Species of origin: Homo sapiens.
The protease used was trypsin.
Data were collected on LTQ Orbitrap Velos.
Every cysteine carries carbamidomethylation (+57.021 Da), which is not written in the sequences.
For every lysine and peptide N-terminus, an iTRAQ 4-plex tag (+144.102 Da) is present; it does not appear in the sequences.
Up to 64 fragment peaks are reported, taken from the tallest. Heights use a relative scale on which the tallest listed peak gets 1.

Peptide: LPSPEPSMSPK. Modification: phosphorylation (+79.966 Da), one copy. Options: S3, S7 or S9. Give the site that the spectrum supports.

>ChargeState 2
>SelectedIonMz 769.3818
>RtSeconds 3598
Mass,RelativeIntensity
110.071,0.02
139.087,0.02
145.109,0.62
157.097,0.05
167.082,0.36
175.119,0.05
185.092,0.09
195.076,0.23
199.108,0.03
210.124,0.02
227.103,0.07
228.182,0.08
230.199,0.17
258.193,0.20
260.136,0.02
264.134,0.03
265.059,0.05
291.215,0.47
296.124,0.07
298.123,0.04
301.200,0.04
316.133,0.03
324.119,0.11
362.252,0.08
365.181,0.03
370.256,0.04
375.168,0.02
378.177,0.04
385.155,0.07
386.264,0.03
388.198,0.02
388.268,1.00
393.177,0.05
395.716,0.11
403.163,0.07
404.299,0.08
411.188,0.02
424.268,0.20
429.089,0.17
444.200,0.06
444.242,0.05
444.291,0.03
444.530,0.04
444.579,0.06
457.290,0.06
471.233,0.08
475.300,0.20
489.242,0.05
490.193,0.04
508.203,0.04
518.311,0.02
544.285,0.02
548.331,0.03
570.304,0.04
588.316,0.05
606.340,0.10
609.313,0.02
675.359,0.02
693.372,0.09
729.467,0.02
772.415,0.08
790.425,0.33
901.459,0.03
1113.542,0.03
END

S3 is the site: LPS(+79.97)PEPSMSPK. The observation of y6++ at 395.716, y5 at 693.372 and y6 at 790.425 is consistent with S3 and inconsistent with S7. The evidence from y6++ at 395.716, y3 at 475.300 and y6 at 790.425 fits S3 and not S9.

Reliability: confident, 99%
Peak assignments: 145.109 intact tag, 157.097 internal-PS-CO, 167.082 internal-PS-H2O, 185.092 internal-PS, 199.108 internal-PE-CO, 227.103 internal-PE, 230.199 a1, 258.193 b1, 265.059 internal-PS(+79.97), 291.215 y1, 298.123 internal-PSM-H2O, 316.133 internal-PSM, 370.256 y2-H2O, 388.268 y2, 395.716 y6++, 403.163 internal-PSMS, 411.188 internal-PEPS, 424.268 b3-H3PO4, 457.290 y3-H2O, 475.300 y3, 606.340 y4, 675.359 y5-H2O, 693.372 y5, 772.415 y6-H2O, 790.425 y6, 901.459 y7-H2O